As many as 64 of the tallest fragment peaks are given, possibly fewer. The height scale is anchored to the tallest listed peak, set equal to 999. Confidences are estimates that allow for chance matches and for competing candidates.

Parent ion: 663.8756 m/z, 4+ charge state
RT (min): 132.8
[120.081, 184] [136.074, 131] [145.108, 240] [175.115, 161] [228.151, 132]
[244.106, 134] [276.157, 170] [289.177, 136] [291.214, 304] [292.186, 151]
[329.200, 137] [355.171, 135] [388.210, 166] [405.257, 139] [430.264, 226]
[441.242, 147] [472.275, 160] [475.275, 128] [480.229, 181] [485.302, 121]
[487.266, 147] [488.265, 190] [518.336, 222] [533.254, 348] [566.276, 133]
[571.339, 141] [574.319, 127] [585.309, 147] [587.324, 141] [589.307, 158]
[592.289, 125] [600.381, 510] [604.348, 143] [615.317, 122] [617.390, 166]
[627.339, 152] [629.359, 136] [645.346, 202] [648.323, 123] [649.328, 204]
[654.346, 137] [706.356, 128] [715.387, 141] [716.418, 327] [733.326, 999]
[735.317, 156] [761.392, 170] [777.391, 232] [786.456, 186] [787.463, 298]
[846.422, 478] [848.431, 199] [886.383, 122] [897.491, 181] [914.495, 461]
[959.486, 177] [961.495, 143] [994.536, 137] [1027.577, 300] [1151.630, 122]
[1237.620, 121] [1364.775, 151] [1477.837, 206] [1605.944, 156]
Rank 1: [+144.1021]-AIEEPLRQIVANAGGEGSVVLNK[+144.1021] - strong, 90%
Chemical formula: C110[13C]6H198N32[15N]2O36; Calculated mass: 2651.4850 Da; Precursor error: -4.4 ppm; Explained intensity: 15%; Backbone bonds with an ion: 6 of 22; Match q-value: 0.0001; Source protein: Chaperonin GroEL (groEL, B5EN19); Residues: 446-468; Organism: Acidithiobacillus ferrooxidans
Ion assignments: 145.108 cleaved tag, 291.214 y1, 405.257 y2, 518.336 y3, 587.324 b4, 600.381 y4-NH3, 786.456 y15²⁺, 1364.775 b11

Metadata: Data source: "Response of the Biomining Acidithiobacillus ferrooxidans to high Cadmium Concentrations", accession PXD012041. Sample: Acidithiobacillus ferrooxidans ATCC 53993. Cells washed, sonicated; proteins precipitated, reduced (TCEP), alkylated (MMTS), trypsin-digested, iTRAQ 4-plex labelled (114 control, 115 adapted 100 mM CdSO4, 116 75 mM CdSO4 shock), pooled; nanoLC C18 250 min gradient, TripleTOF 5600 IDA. Sample details: strain: ATCC 53993; material: cells; itraq mix: control (114), adapted to 100 mM CdSO4 (115), 60 min shock in 75 mM CdSO4 (116). Cleaved with trypsin. Mass spectrometer used: TripleTOF 5600.